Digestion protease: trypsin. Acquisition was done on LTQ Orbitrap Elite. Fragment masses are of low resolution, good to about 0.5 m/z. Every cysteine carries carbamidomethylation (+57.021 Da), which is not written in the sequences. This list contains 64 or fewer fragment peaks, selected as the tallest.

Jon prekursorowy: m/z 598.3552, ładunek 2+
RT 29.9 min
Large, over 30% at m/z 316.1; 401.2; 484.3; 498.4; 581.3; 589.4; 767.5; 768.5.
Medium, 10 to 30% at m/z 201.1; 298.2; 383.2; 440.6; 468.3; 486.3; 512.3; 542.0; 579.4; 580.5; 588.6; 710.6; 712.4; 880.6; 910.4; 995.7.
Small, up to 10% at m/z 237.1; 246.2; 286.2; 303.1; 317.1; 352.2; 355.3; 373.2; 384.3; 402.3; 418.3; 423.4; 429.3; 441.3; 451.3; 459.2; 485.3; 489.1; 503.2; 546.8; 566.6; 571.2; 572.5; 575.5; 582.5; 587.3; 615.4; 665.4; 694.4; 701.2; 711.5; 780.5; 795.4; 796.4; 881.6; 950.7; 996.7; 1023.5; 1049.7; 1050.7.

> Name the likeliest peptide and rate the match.
* LSDIGLLTHVK [very strong, 99%]

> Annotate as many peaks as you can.
201.1 is b2; 246.2 is y2; 298.2 is b3-18; 316.1 is b3; 383.2 is y3; 401.2 is a4; 429.3 is b4; 468.3 is b5-18; 484.3 is y4; 485.3 is y4 iso1; 486.3 is b5; 498.4 is y9^2; 542.0 is y10^2; 579.4 is y5-18; 581.3 is b6-18; 582.5 is b6-18 iso1; 589.4 is prec-18^2; 694.4 is b7-18; 710.6 is y6; 711.5 is y6 iso1; 712.4 is b7; 767.5 is y7; 768.5 is y7 iso1; 795.4 is b8-18; 796.4 is b8-18 iso1; 880.6 is y8; 881.6 is y8 iso1; 950.7 is b9; 995.7 is y9; 996.7 is y9 iso1; 1049.7 is b10; 1050.7 is b10 iso1

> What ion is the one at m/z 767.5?
m/z 767.5 is labelled y7, which refers to the last 7 residues (GLLTHVK), charge 1+.

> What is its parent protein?
REH2-associated factor 1 (H2F1, Q585P3), residues 434 to 444.